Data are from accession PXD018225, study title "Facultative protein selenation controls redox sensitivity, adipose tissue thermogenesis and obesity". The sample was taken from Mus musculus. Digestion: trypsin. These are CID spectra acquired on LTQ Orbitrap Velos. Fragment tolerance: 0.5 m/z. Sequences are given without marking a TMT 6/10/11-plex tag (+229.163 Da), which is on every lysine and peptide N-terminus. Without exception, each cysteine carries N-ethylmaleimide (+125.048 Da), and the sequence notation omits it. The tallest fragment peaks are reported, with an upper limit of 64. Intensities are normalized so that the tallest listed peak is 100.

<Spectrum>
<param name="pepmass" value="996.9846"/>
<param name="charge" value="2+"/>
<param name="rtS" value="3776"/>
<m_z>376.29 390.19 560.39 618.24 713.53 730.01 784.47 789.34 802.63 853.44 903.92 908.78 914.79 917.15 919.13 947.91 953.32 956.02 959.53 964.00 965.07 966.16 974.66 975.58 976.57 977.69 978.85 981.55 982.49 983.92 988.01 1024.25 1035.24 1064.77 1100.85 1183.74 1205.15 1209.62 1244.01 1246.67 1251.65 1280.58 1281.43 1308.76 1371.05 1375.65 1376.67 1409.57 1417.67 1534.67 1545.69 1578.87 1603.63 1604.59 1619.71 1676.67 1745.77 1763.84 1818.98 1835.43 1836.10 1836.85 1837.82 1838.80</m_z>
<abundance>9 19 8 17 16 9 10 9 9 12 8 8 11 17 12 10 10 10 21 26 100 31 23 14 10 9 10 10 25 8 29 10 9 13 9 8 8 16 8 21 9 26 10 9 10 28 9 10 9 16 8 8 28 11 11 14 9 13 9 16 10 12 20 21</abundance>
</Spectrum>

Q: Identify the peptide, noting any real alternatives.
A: SGPLEACYAELDQSR
Posterior probability: 99%

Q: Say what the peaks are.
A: 390.19 [y3], 618.24 [y5], 713.53 [b5], 784.47 [b6], 981.55 [y8], 988.01 [precursor-H2O++], 1209.62 [y9], 1246.67 [b9], 1280.58 [y10], 1281.43 [y10 iso1], 1375.65 [b10], 1376.67 [b10 iso1], 1409.57 [y11], 1603.63 [b12], 1604.59 [b12 iso1], 1619.71 [y13], 1676.67 [y14], 1818.98 [b14]